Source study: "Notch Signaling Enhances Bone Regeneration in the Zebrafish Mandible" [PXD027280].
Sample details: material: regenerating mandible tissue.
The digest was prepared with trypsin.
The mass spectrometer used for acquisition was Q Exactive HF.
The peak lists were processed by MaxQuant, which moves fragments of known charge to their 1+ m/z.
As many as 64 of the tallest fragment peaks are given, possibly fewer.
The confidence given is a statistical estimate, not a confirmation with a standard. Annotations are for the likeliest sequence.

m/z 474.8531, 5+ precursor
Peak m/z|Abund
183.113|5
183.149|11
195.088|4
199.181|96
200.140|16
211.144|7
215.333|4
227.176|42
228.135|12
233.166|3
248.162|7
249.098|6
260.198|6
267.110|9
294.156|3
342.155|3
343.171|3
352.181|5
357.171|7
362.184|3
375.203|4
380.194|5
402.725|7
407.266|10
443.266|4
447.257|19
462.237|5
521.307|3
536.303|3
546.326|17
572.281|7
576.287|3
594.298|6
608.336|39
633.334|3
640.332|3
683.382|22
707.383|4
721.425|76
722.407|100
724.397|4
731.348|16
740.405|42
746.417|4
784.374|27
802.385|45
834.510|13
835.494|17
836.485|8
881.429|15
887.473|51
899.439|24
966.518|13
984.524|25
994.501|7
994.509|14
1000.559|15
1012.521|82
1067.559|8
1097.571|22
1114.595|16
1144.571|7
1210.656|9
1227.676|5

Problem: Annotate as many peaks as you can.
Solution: 183.149: internal PL-CO, 195.088: internal GH, 200.140: internal LN-CO, 211.144: internal PL, 228.135: internal LN, 248.162: y2, 249.098: b2-H2O, 267.110: b2, 294.156: internal GHV, 342.155: internal FGH, 357.171: b6-H2O 2+, 362.184: b3-H2O, 375.203: internal NLF, 380.194: b3, 447.257: y4, 546.326: y5, 572.281: b10 2+, 683.382: y6, 731.348: b6, 740.405: y7, 784.374: b7-H2O, 802.385: b7, 881.429: b8-H2O, 887.473: y8, 899.439: b8, 984.524: a9, 994.509: b9-H2O, 1000.559: y9, 1012.521: b9, 1097.571: y10-NH3, 1114.595: y10, 1210.656: y11-NH3, 1227.676: y11

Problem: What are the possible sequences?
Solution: EHLVDHAPLMLNLFGHVAQTK, 99%

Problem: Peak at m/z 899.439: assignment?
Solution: The peak at m/z 899.439 comes from b8, that is, the first 8 residues (EHLVDHAP), charge 1+.

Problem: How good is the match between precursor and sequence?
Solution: We calculate m/z 474.8536, so the error is -1.0 ppm.

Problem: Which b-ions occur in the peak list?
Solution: b2, b3, b6, b7, b8, b9 and b10.

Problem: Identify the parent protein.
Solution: Protein-glutamine gamma-glutamyltransferase K (tgm1l2, A0AC58IMJ0), residues 721 to 741; number of other genes with the same peptide: 1.